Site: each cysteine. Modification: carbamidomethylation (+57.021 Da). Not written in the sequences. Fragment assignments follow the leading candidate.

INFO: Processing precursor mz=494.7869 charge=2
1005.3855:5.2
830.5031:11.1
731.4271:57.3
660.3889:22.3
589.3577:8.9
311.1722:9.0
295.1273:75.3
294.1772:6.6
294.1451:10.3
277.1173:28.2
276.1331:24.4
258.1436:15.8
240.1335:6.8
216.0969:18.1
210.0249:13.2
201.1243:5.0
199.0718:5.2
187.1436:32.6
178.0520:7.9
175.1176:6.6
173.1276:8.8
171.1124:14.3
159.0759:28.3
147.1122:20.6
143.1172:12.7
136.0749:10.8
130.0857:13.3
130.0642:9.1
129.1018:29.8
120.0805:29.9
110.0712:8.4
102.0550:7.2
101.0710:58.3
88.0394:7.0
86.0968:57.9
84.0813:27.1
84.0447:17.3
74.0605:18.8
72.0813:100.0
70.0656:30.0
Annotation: 72.0813 (immonium V); 74.0605 (a1); 84.0447 (immonium E-H2O); 84.0813 (immonium K-NH3); 86.0968 (immonium L/I); 102.0550 (immonium E); 129.1018 (y1-H2O); 130.0857 (y1-NH3); 143.1172 (VA-CO internal); 147.1122 (y1); 159.0759 (b2); 171.1124 (VA internal); 240.1335 (b3-H2O); 258.1436 (b3); 311.1722 (b4-H2O); 589.3577 (y5); 660.3889 (y6); 731.4271 (y7); 830.5031 (y8)
Ranking:
1) TGVAAVETIK, very strong
Mods: none; Formula: C43H77N11O15; Calculated monoisotopic mass: 987.5601 Da; Explained intensity: 54%; Bonds covered: 5 of 9; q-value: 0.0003; From protein: Glycerophosphoryl diester phosphodiesterase (SAMN05444388_10455, A0A1M5M5M3); Protein positions: 136-145; Neutral mass: 987.559 Da; Order not fixed by the main ion series: T1-G2, V6-I9

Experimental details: The sample analysed here came from Flavobacterium johnsoniae. Recorded for this sample: strain: CJ1827 (streptomycin-resistant derivative of ATCC 17061); material: cell lysate; medium: Casitone Yeast Extract (CYE); extract: anti-GFP co-immunoprecipitation after DSSO cross-linking. Cleavage enzyme: trypsin. Instrument: Q Exactive Plus. Fragments with a clear isotope pattern were recalculated as singly charged ions.